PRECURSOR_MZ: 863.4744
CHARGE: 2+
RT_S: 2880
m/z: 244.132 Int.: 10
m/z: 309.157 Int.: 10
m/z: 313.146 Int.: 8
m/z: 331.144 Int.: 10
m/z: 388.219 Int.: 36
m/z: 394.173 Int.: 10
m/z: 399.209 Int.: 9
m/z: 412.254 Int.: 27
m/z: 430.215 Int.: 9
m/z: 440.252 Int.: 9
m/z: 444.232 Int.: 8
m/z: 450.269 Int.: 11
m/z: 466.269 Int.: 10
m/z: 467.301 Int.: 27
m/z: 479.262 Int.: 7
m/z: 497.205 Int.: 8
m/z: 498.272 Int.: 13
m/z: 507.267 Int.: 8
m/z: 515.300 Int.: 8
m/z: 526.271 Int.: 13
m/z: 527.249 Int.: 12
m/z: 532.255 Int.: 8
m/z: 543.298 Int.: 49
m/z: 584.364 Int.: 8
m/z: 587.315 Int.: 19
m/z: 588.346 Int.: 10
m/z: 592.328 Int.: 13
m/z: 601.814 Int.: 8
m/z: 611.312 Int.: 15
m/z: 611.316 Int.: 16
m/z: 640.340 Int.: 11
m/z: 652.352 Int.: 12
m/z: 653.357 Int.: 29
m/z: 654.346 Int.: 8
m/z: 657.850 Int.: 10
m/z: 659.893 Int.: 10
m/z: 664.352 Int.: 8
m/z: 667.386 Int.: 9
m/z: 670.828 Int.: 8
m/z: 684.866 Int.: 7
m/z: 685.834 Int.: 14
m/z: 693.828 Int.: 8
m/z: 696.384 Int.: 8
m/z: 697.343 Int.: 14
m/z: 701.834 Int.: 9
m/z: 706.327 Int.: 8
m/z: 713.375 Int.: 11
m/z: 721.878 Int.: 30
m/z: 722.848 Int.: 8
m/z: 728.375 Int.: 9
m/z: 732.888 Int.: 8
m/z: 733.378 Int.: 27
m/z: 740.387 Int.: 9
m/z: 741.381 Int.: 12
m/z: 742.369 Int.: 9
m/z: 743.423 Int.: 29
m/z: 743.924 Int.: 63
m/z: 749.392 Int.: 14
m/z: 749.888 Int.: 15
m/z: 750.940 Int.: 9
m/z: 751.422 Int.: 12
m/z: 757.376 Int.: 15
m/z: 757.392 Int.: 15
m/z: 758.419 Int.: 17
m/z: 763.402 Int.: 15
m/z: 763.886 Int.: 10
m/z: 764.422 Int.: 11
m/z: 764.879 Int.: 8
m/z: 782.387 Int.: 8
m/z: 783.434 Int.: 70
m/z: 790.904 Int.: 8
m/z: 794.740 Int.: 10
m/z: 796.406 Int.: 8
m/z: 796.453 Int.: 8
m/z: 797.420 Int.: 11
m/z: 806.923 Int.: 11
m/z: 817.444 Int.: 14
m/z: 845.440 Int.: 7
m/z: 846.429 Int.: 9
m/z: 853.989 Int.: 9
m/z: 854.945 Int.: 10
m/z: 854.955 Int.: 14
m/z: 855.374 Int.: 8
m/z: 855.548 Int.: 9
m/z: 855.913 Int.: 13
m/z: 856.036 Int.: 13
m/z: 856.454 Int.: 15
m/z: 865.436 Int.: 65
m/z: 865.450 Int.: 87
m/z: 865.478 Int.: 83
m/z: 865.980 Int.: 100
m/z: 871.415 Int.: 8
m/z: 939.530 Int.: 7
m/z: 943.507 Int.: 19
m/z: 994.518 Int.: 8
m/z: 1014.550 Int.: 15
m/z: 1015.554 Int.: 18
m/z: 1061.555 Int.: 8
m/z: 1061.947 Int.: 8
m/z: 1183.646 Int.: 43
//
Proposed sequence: LVAQMPFGVPVAQPGSK
Estimated probability: 0.99
Other candidates: none close
Mods: none
Formula: C79H128N20O21S
Calculated mass: 1724.9284 Da
Mass error: +3.4 ppm
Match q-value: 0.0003
Precursor neutral mass: 1724.934 Da
Peak labels:
- 331.144: internal-AQM
- 388.219: y4
- 412.254: b4
- 430.215: internal-VAQM
- 498.272: y5-H2O
- 515.300: a5
- 526.271: b5-NH3
- 543.298: b5
- 587.315: y6
- 592.328: y12²⁺
- 640.340: b6
- 657.850: y13²⁺
- 713.375: y14-NH3²⁺
- 721.878: y14²⁺
- 757.392: y15²⁺
- 783.434: y8
- 806.923: y16²⁺
- 854.955: p-NH3²⁺
- 865.478: y9-NH3
- 939.530: y10
- 943.507: b9
- 1183.646: y12

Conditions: The specimen is from Phocaeicola dorei CL02T00C15. Sample details: strain: CL02T00C15; medium: SAB+ broth. Proteins were cut into peptides with trypsin. The experiment used timsTOF Pro as its mass spectrometer.